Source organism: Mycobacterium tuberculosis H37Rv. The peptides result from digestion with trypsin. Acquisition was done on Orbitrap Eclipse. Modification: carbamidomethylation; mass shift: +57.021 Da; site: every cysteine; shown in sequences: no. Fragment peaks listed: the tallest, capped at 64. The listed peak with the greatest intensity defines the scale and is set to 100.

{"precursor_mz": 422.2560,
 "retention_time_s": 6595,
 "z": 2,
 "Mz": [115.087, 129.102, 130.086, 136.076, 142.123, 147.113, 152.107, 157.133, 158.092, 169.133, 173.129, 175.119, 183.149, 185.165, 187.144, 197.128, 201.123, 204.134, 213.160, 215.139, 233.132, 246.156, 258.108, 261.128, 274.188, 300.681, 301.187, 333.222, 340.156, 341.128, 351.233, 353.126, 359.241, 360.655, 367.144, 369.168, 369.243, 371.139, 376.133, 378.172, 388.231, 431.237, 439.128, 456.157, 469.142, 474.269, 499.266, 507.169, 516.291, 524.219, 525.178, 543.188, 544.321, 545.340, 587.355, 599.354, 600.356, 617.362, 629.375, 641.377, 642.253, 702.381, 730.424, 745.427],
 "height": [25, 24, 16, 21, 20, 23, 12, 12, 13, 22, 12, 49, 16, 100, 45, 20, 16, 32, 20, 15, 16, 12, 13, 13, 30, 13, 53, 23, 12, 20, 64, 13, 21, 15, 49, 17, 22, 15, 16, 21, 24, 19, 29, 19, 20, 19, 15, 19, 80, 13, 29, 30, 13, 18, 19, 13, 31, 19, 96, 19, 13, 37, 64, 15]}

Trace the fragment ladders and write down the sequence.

Precursor: m/z 422.2560; charge: 2+; neutral mass: 842.497 Da.

y ions, from the C-terminus, starting at water plus a proton (19.018):
y1 175.119: +156.101 = R
y2 274.188: +99.069 = V
y3 388.231: +114.043 = N
y4 516.291: +128.060 = Q
y5 629.375: +113.084 = L/I
y6 730.424: +101.049 = T
Subtracting the last y ion from MH+: 113.08 = L/I

The match is LTIQNVR (calculated mass 842.497 Da). The steps do not tell L from I, so the letters chosen there are not shown by the ladders.

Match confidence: almost certain, 99%
Marked peaks: 158.09: y1-NH3, 175.12: y1, 187.14: a2, 197.13: b2-H2O, 215.14: b2, 274.19: y2, 388.23: y3, 499.27: y4-NH3, 516.29: y4, 629.38: y5, 730.42: y6
Likely co-fragmented peptide: AADLDLAR, 2+, precursor 422.73. Ions: 246.16: y2, 258.11: b3, 359.24: y3, 474.27: y4, 587.36: y5, 702.38: y6